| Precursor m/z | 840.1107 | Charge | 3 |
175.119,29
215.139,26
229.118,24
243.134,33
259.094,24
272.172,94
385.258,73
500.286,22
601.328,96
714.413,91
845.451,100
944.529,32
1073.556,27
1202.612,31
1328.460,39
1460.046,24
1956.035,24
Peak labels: 175.119 y1, 215.139 a2, 229.118 int. LD, 243.134 b2, 259.094 int. EE, 272.172 y2, 385.258 y3, 500.286 y4, 601.328 y5, 714.413 y6, 845.451 y7, 944.529 y8, 1073.556 y9, 1202.612 y10
Top hit: IEFEKLDQITVEEVMLTDIPR
Confidence in the match: high, 99%
Elemental formula: C112H184N26O37S | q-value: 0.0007 | Source protein: Cyclic di-AMP receptor B (darB, O31698) | Taxon: Bacillus subtilis | Precursor neutral mass: 2517.310 Da

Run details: organism=Bacillus subtilis subsp. subtilis str. 168. Sample conditions: strain: 168; material: affinity pull-down eluate; extract: SDS-PAGE gel band, in-gel trypsin digest. Proteolytic enzyme: trypsin. Fragmentation by HCD.